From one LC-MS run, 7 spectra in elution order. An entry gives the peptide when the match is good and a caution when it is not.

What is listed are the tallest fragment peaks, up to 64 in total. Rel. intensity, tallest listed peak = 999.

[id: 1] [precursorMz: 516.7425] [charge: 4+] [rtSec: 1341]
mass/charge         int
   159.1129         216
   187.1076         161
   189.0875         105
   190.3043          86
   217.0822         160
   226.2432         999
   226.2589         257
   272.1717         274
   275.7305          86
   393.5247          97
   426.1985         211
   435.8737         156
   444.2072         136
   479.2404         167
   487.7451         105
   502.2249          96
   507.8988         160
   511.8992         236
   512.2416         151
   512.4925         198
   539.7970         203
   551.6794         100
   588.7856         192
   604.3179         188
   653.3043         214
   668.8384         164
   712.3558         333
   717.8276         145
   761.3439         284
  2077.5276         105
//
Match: QSEVVSEEQNRPNKS(+79.97)PR
Probability: 90%
Elemental formula: C80H135N28O34P
Bonds covered: 6 of 16
Observed mass: 2062.941 Da
Annotation: y2 (272.1717) | y9++ (588.7856) | y10++ (653.3043) | y10+++ (435.8737) | y11++ (717.8276) | y12++ (761.3439) | y12+++ (507.8988) | b4 (444.2072) | y9-H3PO4++ (539.7970) | y10-H3PO4++ (604.3179) | y11-H3PO4++ (668.8384) | y12-H3PO4++ (712.3558) | b4-H2O (426.1985) | prec-H2O++++ (512.2416) | int VS-CO (159.1129) | int VS (187.1076) | int SE-CO (189.0875) | int SE (217.0822) | prec-H2O++++ M+1 (512.4925)

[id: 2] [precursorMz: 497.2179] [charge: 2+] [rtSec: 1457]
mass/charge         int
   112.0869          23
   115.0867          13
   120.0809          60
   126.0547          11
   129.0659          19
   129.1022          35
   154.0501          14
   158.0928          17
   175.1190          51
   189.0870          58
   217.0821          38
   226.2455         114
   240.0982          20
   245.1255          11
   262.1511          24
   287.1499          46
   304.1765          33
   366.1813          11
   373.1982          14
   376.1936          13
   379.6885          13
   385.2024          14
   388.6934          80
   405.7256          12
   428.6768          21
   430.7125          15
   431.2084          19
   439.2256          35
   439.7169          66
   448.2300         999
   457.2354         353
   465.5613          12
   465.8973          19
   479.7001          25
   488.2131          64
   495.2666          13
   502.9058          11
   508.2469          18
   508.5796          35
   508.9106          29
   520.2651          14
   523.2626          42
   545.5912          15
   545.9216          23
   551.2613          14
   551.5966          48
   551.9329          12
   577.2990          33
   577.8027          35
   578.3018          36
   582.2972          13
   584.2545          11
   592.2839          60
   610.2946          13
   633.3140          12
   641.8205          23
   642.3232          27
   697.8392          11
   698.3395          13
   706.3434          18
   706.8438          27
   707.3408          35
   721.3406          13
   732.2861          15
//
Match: FRS(+79.97)FNSR
Probability: 99%
Elemental formula: C40H61N14O14P
Bonds covered: 5 of 6
Observed mass: 992.421 Da
Annotation: y1 (175.1190) | y2 (262.1511) | y3 (376.1936) | y4 (523.2626) | b2 (304.1765) | b5 (732.2861) | y1-NH3 (158.0928) | y2-NH3 (245.1255) | y5-H3PO4 (592.2839) | b2-NH3 (287.1499) | b3-H3PO4 (373.1982) | b4-H3PO4 (520.2651) | b6-H3PO4 (721.3406) | prec-H3PO4++ (448.2300) | prec-H2O++ (488.2131) | immonium R-NH3 (112.0869) | immonium F (120.0809)

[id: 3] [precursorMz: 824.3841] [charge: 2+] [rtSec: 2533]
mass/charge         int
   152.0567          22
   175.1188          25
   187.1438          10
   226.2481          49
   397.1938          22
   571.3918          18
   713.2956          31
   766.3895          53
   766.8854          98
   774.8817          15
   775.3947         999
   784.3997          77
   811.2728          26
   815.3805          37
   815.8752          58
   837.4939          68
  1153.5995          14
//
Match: RGNS(+79.97)SNDHELGILR
Probability: 85%
Elemental formula: C63H107N24O26P
Bonds covered: 4 of 13
Observed mass: 1646.754 Da
Annotation: y1 (175.1188) | y5 (571.3918) | y7 (837.4939) | y10 (1153.5995) | b7 (811.2728) | b4-H3PO4 (397.1938) | b7-H3PO4 (713.2956) | prec-H3PO4++ (775.3947) | prec-H2O++ (815.3805) | prec-NH3++ (815.8752)

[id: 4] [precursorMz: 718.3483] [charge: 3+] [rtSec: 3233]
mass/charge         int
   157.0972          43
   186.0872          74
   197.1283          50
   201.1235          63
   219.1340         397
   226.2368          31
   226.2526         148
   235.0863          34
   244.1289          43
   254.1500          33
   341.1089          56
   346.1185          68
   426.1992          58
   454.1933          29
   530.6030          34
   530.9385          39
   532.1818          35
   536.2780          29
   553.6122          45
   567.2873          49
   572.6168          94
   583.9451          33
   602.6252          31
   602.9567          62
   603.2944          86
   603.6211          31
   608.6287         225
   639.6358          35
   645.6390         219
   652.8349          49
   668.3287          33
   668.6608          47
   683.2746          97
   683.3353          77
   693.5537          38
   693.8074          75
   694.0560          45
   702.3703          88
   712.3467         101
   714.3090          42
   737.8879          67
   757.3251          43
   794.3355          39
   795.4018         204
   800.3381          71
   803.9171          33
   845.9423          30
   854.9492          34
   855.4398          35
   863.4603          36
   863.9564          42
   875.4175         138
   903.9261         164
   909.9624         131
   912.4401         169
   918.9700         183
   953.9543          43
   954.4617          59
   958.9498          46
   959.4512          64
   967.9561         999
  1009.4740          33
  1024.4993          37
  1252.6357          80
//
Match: VGSSS(+79.97)GKPTKPVVVADC(+57.02)GQLS
Probability: 45%
Other contenders: VGSS(+79.97)SGKPTKPVVVADC(+57.02)GQLS (confidence 40%); VGSSSGKPT(+79.97)KPVVVADC(+57.02)GQLS (confidence 5%); VGS(+79.97)SSGKPTKPVVVADC(+57.02)GQLS (confidence 5%)
Observed mass: 2152.023 Da
Annotation, taking the likeliest candidate: y2 (219.1340) | b2 (157.0972) | b3 (244.1289) | b7 (683.2746) | b10 (1009.4740) | b12++ (603.2944) | b13++ (652.8349) | b14++ (702.3703) | b15++ (737.8879) | b16++ (795.4018) | b17++ (875.4175) | b18++ (903.9261) | b19++ (967.9561) | b20++ (1024.4993) | y2-H2O (201.1235) | b19-H3PO4++ (918.9700) | b19-H2O++ (958.9498) | b19-NH3++ (959.4512) | prec-H2O+++ (712.3467) | int GQ (186.0872) | int PV (197.1283) | int C(+57.02)GQ (346.1185)

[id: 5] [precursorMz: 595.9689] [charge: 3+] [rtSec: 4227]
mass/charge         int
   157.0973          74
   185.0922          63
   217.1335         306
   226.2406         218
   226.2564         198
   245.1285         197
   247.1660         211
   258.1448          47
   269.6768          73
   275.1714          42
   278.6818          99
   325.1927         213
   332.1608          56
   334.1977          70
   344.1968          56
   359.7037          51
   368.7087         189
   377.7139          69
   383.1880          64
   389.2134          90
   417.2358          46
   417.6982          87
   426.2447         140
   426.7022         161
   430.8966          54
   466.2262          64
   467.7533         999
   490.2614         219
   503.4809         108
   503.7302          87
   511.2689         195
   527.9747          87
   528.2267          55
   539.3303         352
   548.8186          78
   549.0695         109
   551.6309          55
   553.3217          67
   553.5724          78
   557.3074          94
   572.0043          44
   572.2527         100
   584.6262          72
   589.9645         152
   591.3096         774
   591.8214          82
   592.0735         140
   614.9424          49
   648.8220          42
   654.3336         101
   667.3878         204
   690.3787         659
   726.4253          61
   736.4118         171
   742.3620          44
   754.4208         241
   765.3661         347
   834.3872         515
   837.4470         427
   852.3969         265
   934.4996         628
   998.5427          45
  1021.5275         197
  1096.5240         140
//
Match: RLSS(+79.97)LQSPFVTTNQK
Probability: 60%
Other contenders: RLS(+79.97)SLQSPFVTTNQK (confidence 35%)
Observed mass: 1784.885 Da
Annotation, taking the likeliest candidate: y2 (275.1714) | y3 (389.2134) | y4 (490.2614) | y5 (591.3096) | y6 (690.3787) | y7 (837.4470) | y8 (934.4996) | y8++ (467.7533) | y9 (1021.5275) | y9++ (511.2689) | b6 (765.3661) | b6++ (383.1880) | b7 (852.3969) | b7++ (426.7022) | b9 (1096.5240) | b11++ (648.8220) | y2-NH3 (258.1448) | b4-H3PO4 (426.2447) | b5-H3PO4 (539.3303) | b6-H3PO4 (667.3878) | b6-H3PO4++ (334.1977) | b7-H3PO4 (754.4208) | b7-H2O (834.3872) | b7-H3PO4++ (377.7139) | b7-H2O++ (417.6982) | b8-H2O++ (466.2262) | b9-H3PO4 (998.5427) | prec-H2O+++ (589.9645) | int SP-CO (157.0973) | int SP (185.0922) | int PF-CO (217.1335) | int PF (245.1285) | int SPF (332.1608) | int PFV (344.1968)

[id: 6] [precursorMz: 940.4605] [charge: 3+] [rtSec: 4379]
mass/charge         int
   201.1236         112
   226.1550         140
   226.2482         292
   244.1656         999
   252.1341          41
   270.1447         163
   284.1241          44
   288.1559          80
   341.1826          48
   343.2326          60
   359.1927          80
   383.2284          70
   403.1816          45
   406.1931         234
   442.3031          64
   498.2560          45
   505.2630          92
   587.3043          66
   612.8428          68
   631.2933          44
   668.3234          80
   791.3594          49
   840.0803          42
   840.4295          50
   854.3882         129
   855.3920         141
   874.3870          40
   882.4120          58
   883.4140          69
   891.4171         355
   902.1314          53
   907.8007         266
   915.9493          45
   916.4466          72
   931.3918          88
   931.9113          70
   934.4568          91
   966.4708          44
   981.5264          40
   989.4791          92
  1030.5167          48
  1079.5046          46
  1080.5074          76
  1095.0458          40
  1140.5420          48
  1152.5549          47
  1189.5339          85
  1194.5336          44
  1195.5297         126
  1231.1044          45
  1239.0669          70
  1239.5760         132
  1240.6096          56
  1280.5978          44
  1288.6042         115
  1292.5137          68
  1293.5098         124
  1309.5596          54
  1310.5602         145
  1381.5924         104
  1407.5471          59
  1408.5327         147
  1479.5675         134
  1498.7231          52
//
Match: ATETLDEKTPEVNS(+79.97)PAKEEIDVVPK
Probability: 90%
Elemental formula: C118H196N29O48P
Bonds covered: 11 of 24
Observed mass: 2818.360 Da
Annotation: y2 (244.1656) | y3 (343.2326) | y4 (442.3031) | y11++ (612.8428) | y16++ (915.9493) | y17++ (966.4708) | y18++ (1030.5167) | y19++ (1095.0458) | y20++ (1152.5549) | y22+++ (840.0803) | b4 (403.1816) | b6 (631.2933) | b9 (989.4791) | b21++ (1189.5339) | b22++ (1239.0669) | b23++ (1288.6042) | y2-H2O (226.1550) | y18-H3PO4++ (981.5264) | b3-H2O (284.1241) | b5-H2O (498.2560) | b21-H3PO4++ (1140.5420) | prec-H3PO4+++ (907.8007) | prec-H2O+++ (934.4568) | int EKT-H2O (341.1826) | int EKT (359.1927) | y16++ M+1 (916.4466) | b22++ M+1 (1239.5760)

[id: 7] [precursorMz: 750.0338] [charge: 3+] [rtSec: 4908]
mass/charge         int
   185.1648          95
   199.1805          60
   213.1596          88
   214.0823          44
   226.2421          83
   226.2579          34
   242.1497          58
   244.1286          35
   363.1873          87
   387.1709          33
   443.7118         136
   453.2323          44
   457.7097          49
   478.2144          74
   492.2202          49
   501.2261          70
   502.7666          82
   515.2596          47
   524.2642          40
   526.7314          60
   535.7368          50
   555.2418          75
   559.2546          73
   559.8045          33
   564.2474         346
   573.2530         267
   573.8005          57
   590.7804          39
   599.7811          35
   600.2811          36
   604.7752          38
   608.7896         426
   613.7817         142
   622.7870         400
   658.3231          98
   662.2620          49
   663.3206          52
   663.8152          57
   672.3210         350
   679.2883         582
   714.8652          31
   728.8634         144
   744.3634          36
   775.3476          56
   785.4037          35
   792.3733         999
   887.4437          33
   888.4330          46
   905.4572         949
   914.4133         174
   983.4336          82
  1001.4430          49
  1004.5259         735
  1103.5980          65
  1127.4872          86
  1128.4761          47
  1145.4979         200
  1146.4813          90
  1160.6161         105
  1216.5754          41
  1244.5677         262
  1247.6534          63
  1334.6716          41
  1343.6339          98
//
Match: LQTHS(+79.97)GPLSSGVVLINSDSEK
Probability: 80%
Other contenders: LQT(+79.97)HSGPLSSGVVLINSDSEK (confidence 20%)
Observed mass: 2247.080 Da
Annotation, taking the likeliest candidate: y3 (363.1873) | y4 (478.2144) | y6 (679.2883) | y7 (792.3733) | y8 (905.4572) | y8++ (453.2323) | y9 (1004.5259) | y9++ (502.7666) | y10 (1103.5980) | y11 (1160.6161) | y12 (1247.6534) | y13 (1334.6716) | b2 (242.1497) | b8 (914.4133) | b8++ (457.7097) | b9 (1001.4430) | b9++ (501.2261) | b11 (1145.4979) | b11++ (573.2530) | b12 (1244.5677) | b12++ (622.7870) | b13 (1343.6339) | b13++ (672.3210) | b14++ (728.8634) | b15++ (785.4037) | y6-NH3 (662.2620) | y7-NH3 (775.3476) | y8-H2O (887.4437) | y8-NH3 (888.4330) | b9-H2O (983.4336) | b9-H2O++ (492.2202) | b10-H2O++ (535.7368) | b11-H2O (1127.4872) | b11-NH3 (1128.4761) | b11-H3PO4++ (524.2642) | b11-H2O++ (564.2474) | b12-H3PO4++ (573.8005) | b12-H2O++ (613.7817) | b13-H2O++ (663.3206) | a12 (1216.5754) | prec-NH3+++ (744.3634) | int VL-CO (185.1648) | int VL (213.1596) | int SGV (244.1286)

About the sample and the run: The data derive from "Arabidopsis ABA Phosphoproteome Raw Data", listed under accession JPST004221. The sample was sourced from Arabidopsis thaliana. The study tracks how the Arabidopsis phosphoproteome responds to abscisic acid over time in shoots and roots. Two-week-old wild-type Col-0 seedlings were treated with 50 µM ABA for 0, 15, 30 and 90 min, with three independent biological replicates per condition. Digestion of the proteins employed trypsin. The measurements used Q Exactive as the mass spectrometer and HCD for fragmentation.